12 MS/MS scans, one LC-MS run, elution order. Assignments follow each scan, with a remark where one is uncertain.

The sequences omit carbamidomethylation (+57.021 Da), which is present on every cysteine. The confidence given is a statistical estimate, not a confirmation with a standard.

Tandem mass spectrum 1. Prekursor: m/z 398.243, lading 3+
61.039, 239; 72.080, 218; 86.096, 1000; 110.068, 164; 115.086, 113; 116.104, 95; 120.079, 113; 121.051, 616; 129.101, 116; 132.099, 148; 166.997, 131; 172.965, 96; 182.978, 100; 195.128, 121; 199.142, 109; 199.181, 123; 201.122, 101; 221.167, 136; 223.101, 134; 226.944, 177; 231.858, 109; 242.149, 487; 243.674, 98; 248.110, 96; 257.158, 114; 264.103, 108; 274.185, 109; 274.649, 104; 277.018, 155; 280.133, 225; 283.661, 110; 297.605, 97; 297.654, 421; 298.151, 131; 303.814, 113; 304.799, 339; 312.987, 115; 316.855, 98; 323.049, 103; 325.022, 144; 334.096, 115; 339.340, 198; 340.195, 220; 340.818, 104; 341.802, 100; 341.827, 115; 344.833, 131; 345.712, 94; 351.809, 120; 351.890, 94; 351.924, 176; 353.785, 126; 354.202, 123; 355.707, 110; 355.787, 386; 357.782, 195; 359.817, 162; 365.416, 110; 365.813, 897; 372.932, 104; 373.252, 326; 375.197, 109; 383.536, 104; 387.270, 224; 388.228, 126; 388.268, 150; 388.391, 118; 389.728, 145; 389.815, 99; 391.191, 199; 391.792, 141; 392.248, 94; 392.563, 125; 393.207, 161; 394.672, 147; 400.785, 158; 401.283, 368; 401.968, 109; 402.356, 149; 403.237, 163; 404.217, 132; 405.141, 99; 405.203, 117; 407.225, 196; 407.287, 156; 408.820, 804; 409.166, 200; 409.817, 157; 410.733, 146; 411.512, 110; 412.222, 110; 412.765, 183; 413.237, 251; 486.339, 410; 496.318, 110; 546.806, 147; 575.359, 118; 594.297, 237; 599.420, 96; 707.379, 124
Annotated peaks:
72.080  immonium V
86.096  immonium L/I
110.068  immonium H
243.674  y4++
257.158  y2-NH3+
274.185  y2+
297.654  b5++
354.202  b6++
373.252  y3+
392.563  precursor-NH3+++
410.733  b7++
486.339  y4+
594.297  b5+
599.420  y5+
707.379  b6+
Matches: {"HKNVDILVVR": 0.85, "other": 0.15}
Matched intensity: 20%
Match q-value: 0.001

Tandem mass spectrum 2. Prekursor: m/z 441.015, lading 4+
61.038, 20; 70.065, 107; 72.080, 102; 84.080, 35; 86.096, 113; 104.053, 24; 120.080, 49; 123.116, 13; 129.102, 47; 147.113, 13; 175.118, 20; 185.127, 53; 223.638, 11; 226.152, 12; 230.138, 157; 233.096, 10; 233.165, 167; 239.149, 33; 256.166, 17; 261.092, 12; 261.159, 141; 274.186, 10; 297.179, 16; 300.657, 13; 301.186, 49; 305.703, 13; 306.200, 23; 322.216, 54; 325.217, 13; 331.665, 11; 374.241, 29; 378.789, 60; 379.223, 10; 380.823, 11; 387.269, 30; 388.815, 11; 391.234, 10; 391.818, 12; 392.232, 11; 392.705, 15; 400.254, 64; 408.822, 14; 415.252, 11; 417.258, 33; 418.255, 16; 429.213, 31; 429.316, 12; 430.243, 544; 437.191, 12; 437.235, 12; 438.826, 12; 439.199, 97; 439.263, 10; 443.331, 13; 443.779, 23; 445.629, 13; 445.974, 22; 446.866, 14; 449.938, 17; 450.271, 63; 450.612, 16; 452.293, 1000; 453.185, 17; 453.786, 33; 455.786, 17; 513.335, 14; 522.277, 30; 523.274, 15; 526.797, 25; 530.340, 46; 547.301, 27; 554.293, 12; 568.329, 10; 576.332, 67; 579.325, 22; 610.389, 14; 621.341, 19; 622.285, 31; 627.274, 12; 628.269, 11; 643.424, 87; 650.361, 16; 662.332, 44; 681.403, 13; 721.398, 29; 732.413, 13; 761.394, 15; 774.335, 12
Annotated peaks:
70.065  immonium P
72.080  immonium V
84.080  immonium K-NH3
86.096  immonium L/I
129.102  y1-H2O+
147.113  y1+
226.152  y2-H2O+
300.657  b5++
301.186  y3+
305.703  y6++
400.254  y4+
513.335  y5+
526.797  b9++
576.332  b10++
610.389  y6+
681.403  b12++
Matches: {"LRNESNLKPVPIVGPK": 0.90}
Matched intensity: 16%
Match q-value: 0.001

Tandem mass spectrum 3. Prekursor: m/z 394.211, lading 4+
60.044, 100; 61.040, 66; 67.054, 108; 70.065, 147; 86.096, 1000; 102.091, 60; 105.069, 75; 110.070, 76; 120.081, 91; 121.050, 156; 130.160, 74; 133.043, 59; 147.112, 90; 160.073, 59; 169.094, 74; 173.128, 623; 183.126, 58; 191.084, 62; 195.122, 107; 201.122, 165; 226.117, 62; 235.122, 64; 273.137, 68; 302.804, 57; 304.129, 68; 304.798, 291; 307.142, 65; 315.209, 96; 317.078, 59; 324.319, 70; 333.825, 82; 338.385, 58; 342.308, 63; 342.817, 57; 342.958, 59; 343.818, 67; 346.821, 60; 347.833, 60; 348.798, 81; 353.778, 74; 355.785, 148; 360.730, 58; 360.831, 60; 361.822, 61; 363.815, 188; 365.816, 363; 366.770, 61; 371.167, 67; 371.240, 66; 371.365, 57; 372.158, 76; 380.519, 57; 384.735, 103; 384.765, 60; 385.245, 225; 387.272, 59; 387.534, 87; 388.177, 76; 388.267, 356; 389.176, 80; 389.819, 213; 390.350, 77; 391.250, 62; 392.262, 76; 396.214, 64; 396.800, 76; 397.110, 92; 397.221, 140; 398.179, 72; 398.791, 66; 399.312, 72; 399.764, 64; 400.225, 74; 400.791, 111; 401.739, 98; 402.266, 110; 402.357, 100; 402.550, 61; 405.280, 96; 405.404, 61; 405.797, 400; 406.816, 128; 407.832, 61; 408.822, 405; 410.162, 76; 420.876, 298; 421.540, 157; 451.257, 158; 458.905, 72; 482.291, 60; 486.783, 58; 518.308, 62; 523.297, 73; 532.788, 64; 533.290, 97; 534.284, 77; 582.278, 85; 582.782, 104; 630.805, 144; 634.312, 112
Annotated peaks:
60.044  a1+
70.065  immonium P
86.096  immonium L/I
110.070  immonium H
133.043  immonium C(cam)
147.112  y1+
173.128  a2+
201.122  b2+
307.142  y2+
372.158  y6++
420.876  y11+++
482.291  b5+
518.308  int PAIVH
582.278  y10++
582.782  y10++ 13C
630.805  y11++
Matches: {"SIIPAIVHHSPDCK": 0.95}
Matched intensity: 27%
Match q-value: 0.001

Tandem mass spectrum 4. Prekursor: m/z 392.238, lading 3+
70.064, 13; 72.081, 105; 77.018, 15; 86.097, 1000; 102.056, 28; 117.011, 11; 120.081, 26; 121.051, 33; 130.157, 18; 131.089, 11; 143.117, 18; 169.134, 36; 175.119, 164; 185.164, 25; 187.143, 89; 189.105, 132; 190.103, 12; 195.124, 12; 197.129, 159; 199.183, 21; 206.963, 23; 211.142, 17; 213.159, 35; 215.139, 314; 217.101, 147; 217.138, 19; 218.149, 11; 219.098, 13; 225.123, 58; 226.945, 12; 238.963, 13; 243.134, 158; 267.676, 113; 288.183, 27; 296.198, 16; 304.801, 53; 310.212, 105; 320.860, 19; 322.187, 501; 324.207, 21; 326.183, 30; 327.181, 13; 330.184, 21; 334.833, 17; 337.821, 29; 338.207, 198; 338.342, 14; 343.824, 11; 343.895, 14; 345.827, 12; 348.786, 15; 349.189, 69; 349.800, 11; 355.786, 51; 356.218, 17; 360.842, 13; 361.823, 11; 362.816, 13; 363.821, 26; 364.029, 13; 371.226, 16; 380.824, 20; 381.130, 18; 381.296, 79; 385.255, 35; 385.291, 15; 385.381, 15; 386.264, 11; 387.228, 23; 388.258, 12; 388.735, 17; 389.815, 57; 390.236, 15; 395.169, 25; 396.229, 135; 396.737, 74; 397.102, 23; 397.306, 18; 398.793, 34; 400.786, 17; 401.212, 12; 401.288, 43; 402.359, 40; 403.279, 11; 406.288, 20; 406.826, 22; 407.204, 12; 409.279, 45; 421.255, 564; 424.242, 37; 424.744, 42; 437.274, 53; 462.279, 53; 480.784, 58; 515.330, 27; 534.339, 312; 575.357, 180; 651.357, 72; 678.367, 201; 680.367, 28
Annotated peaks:
70.064  immonium P
72.081  immonium V
86.097  immonium L/I
102.056  immonium E
175.119  y1+
187.143  a2+
197.129  b2-H2O+
215.139  b2+
310.212  b3-H2O+
320.860  y8+++
326.183  y5++
424.242  y7++
480.784  y8++
651.357  y5+
Matches: {"TLLPVPEHLR": 0.80, "other": 0.20}

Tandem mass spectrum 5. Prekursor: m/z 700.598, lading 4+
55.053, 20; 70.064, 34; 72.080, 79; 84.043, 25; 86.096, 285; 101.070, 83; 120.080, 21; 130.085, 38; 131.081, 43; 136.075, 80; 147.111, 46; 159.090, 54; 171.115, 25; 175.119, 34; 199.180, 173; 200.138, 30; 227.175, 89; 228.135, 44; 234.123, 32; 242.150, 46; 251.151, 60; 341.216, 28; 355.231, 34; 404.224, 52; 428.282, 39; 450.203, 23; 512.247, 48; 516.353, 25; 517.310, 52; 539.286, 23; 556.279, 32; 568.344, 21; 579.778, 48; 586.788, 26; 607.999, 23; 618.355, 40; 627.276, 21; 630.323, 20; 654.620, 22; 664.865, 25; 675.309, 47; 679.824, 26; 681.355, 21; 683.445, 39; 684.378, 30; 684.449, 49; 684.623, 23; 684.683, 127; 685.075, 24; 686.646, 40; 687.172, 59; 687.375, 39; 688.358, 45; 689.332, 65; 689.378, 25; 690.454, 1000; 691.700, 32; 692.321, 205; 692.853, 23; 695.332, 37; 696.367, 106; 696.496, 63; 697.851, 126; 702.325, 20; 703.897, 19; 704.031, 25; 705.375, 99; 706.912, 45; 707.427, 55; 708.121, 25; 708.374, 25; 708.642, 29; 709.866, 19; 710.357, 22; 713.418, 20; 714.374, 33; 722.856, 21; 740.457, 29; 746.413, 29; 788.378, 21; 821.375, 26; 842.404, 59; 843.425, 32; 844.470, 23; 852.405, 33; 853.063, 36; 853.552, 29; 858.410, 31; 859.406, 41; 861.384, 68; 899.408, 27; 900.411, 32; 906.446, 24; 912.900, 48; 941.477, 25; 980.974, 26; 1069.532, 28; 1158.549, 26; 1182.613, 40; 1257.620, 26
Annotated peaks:
70.064  immonium P
84.043  immonium E-H2O
86.096  immonium L/I
101.070  immonium Q
175.119  y1+
199.180  a2+
227.175  b2+
355.231  b3+
404.224  y3+
517.310  y4+
618.355  y5+
746.413  y6+
858.410  y22+++
906.446  y7+
1069.532  y18-H2O++
Matches: {"IIQASMNPSSHKLDEELCQTLTQR": 0.90}
Matched intensity: 19%
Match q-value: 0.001

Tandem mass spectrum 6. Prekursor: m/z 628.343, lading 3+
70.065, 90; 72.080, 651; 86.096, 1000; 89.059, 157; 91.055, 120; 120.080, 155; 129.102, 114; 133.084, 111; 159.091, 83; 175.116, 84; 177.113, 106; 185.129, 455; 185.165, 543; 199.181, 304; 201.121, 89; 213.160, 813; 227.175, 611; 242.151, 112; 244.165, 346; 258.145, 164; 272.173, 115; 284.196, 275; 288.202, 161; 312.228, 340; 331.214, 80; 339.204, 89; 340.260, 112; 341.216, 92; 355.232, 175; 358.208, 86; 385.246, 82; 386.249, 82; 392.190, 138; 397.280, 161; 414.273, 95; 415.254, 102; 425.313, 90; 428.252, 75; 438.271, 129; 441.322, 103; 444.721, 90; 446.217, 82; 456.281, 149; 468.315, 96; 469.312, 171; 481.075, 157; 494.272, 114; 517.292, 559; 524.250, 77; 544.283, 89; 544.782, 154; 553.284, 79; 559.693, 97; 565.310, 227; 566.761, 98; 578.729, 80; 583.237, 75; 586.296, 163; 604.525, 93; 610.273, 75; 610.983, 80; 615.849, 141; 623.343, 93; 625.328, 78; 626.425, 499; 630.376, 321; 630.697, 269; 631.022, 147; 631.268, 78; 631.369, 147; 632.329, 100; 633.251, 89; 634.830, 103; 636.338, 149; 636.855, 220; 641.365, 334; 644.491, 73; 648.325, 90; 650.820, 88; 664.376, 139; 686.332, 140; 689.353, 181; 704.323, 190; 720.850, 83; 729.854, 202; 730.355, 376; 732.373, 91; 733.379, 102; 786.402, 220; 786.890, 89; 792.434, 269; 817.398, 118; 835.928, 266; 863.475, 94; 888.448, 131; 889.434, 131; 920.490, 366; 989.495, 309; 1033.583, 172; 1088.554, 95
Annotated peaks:
70.065  immonium P
72.080  immonium V
86.096  immonium L/I
120.080  immonium F
175.116  y1+
185.165  a2+
213.160  b2+
288.202  y2+
312.228  b3+
425.313  b4+
586.296  y11++
650.820  y12++
686.332  y13++
720.850  y14-H2O++
729.854  y14++
786.402  y15++
835.928  y16++
Matches: {"VIVISAEGPVFSSGHDLR": 0.90}
Matched intensity: 28%
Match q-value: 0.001

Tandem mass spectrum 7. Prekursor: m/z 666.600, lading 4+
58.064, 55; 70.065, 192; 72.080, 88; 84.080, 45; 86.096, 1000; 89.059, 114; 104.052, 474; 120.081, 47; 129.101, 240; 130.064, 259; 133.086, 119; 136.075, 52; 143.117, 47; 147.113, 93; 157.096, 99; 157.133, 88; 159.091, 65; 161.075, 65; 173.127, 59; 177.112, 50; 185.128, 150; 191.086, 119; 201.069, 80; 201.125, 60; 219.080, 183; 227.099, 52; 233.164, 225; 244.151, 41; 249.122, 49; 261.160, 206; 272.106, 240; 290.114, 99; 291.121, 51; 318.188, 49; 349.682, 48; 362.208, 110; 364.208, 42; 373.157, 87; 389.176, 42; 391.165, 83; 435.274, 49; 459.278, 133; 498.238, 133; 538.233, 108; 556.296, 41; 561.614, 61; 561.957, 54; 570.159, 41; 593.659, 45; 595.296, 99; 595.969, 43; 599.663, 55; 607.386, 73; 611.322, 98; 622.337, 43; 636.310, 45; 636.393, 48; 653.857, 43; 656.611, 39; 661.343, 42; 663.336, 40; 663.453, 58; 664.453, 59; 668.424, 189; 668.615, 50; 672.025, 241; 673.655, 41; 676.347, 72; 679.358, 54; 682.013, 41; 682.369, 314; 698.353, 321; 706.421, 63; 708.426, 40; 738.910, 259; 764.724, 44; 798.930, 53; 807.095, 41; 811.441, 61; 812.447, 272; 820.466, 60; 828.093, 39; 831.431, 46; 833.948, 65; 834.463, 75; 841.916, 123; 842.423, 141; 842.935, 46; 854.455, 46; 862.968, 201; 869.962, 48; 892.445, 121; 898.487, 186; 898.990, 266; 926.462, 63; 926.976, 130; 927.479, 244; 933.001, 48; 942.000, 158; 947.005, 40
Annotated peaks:
72.080  immonium V
84.080  immonium K-NH3
86.096  immonium L/I
104.052  immonium M
120.081  immonium F
129.101  y1-H2O+
136.075  immonium Y
147.113  y1+
157.133  a2+
185.128  b2+
349.682  y6++
498.238  y4+
556.296  b15+++
611.322  y5+
698.353  y6+
811.441  y7+
833.948  b15++
926.462  y8+
926.976  b17++
927.479  y17++
Matches: {"LALFHVEQGKTLEEAADISLGYMK": 0.90}
Matched intensity: 32%
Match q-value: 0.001

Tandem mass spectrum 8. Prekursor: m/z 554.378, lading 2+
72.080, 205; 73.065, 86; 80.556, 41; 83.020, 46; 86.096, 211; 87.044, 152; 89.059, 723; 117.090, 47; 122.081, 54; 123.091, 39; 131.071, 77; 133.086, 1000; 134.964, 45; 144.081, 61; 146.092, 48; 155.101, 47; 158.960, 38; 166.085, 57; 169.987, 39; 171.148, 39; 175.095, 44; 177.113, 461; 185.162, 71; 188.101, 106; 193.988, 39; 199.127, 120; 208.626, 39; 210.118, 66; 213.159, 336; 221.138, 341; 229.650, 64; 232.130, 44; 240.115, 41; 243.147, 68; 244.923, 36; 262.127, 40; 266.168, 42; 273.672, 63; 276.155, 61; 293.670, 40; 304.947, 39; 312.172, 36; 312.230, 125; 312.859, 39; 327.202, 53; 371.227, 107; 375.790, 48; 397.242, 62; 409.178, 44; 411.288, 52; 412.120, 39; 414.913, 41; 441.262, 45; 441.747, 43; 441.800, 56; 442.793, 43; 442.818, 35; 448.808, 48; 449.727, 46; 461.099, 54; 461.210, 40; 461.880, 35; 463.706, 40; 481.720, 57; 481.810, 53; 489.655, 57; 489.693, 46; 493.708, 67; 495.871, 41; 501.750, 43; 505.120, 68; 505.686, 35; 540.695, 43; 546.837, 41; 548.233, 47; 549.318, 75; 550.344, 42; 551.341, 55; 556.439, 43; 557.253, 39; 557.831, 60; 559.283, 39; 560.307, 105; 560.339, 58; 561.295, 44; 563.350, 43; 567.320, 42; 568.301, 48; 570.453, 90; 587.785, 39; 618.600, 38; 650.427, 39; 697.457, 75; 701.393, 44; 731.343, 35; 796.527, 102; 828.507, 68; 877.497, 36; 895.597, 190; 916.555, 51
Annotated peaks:
72.080  immonium V
86.096  immonium L/I
185.162  a2+
213.159  b2+
312.230  b3+
697.457  y6+
796.527  y7+
895.597  y8+
Matches: {"VLVVNLPILK": 0.85, "other": 0.15}
Matched intensity: 16%
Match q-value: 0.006

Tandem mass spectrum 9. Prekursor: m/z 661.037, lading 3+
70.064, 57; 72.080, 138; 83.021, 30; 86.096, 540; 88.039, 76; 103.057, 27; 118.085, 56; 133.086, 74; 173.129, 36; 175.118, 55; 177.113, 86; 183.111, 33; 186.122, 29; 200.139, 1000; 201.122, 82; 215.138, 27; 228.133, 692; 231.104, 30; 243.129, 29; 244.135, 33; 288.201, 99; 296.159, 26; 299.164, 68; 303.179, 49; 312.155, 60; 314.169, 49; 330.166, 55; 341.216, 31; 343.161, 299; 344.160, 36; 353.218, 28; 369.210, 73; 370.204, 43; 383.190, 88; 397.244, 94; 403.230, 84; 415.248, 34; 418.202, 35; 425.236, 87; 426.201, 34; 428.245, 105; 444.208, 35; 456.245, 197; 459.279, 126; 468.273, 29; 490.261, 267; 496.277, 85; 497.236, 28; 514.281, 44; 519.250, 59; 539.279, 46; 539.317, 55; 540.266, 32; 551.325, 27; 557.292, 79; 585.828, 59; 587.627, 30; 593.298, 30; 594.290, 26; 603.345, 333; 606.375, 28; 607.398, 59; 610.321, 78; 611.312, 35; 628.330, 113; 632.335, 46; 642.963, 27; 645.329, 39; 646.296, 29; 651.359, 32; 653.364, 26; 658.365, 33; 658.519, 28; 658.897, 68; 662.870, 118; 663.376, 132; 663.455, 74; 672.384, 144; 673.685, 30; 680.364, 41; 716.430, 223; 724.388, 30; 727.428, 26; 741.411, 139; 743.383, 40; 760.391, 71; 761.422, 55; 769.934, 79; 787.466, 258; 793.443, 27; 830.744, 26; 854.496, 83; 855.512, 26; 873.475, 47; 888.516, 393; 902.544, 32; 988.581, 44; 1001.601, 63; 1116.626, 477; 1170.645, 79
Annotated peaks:
70.064  immonium P
72.080  immonium V
86.096  immonium L/I
88.039  immonium D
175.118  y1+
215.138  a2+
243.129  b2+
303.179  y2+
312.155  b3-H2O+
330.166  b3+
418.202  y3+
425.236  b4-H2O+
519.250  y4+
585.828  y10++
632.335  y5+
680.364  b7-H2O+
760.391  y6+
761.422  y14-NH3++
769.934  y14++
793.443  b8-H2O+
873.475  y7+
1170.645  y10+
Matches: {"ELSLPSAIPTVLQLTDQR": 0.99}
Matched intensity: 18%
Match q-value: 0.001

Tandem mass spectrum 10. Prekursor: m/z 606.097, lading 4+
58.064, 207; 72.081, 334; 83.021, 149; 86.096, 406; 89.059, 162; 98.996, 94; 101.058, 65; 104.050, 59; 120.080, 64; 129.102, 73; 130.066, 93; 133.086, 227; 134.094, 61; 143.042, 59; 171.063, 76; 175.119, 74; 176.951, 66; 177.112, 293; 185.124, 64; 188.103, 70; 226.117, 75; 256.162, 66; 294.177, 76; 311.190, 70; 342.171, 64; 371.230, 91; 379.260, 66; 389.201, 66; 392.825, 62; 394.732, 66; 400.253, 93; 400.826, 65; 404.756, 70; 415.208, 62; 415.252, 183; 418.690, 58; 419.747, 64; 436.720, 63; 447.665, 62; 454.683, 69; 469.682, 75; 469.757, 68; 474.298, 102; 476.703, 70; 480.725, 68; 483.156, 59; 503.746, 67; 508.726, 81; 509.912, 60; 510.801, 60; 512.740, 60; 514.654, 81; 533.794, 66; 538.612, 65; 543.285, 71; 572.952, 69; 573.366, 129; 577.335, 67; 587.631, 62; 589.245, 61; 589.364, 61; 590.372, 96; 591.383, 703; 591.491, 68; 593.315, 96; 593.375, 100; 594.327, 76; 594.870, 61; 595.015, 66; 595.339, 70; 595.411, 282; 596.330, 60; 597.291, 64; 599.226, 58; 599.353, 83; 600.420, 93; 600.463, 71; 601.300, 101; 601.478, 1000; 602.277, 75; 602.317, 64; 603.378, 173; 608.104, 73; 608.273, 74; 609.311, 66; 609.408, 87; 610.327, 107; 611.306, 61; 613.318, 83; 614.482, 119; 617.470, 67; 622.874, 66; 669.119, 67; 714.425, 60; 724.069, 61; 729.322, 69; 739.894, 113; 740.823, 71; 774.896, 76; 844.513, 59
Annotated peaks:
72.081  immonium V
86.096  immonium L/I
120.080  immonium F
175.119  y1+
474.298  y4+
593.315  y9++
Matches: {"QLVQNLSLQVLYSWFKVVTR": 0.45, "other": 0.55}

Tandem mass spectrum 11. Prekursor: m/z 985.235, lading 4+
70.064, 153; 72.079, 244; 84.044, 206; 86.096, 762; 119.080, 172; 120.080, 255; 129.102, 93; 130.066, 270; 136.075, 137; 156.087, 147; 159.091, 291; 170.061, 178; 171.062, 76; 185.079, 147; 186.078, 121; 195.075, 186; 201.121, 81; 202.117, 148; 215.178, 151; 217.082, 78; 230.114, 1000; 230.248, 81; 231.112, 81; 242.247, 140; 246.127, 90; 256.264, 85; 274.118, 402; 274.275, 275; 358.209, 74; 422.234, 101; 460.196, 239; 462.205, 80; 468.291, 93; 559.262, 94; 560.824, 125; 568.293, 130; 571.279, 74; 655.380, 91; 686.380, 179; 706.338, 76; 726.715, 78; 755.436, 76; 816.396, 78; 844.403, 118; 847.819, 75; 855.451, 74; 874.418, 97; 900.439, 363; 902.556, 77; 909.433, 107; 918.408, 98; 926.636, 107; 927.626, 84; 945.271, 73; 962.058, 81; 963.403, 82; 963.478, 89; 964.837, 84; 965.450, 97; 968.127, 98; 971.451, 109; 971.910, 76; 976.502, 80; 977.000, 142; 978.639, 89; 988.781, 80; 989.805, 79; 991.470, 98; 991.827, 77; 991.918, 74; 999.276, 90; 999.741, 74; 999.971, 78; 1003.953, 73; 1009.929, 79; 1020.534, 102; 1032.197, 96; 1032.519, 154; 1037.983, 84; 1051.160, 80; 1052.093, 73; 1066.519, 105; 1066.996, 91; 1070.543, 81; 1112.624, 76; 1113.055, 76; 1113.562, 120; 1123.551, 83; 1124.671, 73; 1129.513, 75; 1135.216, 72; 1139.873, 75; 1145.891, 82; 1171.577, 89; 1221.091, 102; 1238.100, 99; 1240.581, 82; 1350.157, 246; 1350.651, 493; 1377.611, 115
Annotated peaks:
70.064  immonium P
72.079  immonium V
84.044  immonium E-H2O
86.096  immonium L/I
159.091  immonium W
246.127  a2+
274.118  b2+
460.196  b3+
559.262  b4+
560.824  y10++
686.380  y6+
844.403  b7+
963.478  y34++++
976.502  y17++
977.000  y17++ 13C
1032.197  y28+++
1113.055  y19++
1113.562  y19++ 13C
1221.091  y21++
Matches: {"SWWVGDIPVSGSLLTDWSQDTMNELHLAIPAEITR": 0.90}
Matched intensity: 27%
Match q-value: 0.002

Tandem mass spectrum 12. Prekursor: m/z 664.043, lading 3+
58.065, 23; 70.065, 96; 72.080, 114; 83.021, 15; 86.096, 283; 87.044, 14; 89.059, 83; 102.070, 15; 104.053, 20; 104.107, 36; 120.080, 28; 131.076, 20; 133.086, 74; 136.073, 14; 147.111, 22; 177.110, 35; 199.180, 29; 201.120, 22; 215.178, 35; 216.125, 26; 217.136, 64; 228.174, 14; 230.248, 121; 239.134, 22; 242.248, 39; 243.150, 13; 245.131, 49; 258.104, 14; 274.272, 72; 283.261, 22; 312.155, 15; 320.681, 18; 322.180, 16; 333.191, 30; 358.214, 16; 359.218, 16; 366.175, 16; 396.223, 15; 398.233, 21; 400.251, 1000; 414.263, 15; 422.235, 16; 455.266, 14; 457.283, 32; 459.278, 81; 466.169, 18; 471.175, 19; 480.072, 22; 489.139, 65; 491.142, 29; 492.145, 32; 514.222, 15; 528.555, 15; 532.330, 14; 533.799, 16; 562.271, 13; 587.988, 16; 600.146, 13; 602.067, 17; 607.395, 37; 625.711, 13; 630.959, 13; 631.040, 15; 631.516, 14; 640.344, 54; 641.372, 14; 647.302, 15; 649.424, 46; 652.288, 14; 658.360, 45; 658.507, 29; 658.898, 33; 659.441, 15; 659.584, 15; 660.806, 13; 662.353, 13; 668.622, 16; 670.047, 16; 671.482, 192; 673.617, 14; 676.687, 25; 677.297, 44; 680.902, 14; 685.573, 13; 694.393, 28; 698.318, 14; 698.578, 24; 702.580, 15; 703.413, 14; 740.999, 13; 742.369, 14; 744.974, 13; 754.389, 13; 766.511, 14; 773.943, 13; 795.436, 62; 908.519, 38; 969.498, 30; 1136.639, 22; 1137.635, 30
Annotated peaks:
70.065  immonium P
72.080  immonium V
86.096  immonium L/I
104.053  immonium M
136.073  immonium Y
147.111  y1+
217.136  a2+
245.131  b2+
312.155  int PVD
333.191  y2+
358.214  b3+
457.283  b4+
640.344  b6-H2O+
658.360  b6+
694.393  y5+
795.436  y6+
908.519  y7+
969.498  b9+
1136.639  y9+
1137.635  y9+ 13C
Matches: {"MLIVSNPVDILTYVVWK": 0.99}
Matched intensity: 26%
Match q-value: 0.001

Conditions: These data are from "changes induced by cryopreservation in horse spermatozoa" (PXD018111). Species: Equus caballus. Recorded for this sample: material: spermatozoa; method: UHPLC-Q-TOF MS/MS, positive mode. Protease used: trypsin. The method of fragmentation was CID.